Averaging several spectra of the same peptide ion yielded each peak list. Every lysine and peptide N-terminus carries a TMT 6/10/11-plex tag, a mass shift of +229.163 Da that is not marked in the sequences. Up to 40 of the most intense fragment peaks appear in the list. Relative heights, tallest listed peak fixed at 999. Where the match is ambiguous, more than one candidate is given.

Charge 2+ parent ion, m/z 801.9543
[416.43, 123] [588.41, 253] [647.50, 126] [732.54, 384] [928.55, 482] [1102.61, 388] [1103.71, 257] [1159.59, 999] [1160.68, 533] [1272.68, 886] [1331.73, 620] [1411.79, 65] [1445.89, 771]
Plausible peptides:
1) TLGSSGAGSSVVVPR (very high)
Modifications: only the fixed ones
Theoretical neutral mass: 1601.8940 Da
Matched intensity: 87%
Residues whose order the peaks leave open: A7-V13, P14-R15
Fragment ions:
[416.43, 123](a2) [588.41, 253](b4) [647.50, 126](a5) [732.54, 384](b6) [928.55, 482](y10) [1102.61, 388](y12) [1103.71, 257](y12 M+1) [1159.59, 999](y13) [1160.68, 533](y13 M+1) [1272.68, 886](y14) [1331.73, 620](b13) [1411.79, 65](b14-NH3) [1445.89, 771](n/a)

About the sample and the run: The sample comes from Zea mays. Ions fragmented via CID. Fragment tolerance: 0.5 m/z.